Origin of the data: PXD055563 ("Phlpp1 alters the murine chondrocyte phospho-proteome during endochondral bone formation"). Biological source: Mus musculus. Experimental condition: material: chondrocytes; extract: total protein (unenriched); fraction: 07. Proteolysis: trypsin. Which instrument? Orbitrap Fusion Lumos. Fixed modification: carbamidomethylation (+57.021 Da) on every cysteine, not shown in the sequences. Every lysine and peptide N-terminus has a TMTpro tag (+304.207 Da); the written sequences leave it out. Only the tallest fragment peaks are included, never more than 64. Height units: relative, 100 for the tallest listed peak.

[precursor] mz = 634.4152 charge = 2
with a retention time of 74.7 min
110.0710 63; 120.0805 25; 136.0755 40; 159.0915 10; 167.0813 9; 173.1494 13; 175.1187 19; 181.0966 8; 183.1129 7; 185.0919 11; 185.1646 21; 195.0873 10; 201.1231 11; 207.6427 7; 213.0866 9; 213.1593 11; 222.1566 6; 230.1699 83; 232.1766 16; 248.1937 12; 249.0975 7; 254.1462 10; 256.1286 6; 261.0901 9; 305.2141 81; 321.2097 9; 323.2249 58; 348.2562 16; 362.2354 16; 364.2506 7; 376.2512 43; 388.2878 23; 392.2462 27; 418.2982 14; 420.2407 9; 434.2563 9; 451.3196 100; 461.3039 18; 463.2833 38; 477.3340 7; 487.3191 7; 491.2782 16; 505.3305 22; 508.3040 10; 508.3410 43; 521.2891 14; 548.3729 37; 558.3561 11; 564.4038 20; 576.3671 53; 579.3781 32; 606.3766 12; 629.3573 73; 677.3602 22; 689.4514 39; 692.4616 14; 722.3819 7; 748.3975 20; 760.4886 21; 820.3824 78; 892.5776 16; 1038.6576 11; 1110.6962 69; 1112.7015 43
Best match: ASLLAGK - 99%
Theoretical neutral mass: 1266.8157 Da | Error: +0.1 ppm | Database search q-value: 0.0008 | Precursor neutral mass: 1266.816 Da | Stretches of unproven order: none
Identified fragments: 451.3196 is y1, 508.3410 is y2, 579.3781 is y3, 692.4616 is y4, 892.5776 is y6, 376.2512 is b1, 463.2833 is b2, 576.3671 is b3, 689.4514 is b4, 760.4886 is b5, 558.3561 is b3-H2O, 348.2562 is a1, 548.3729 is a3, 305.2141 is tag ion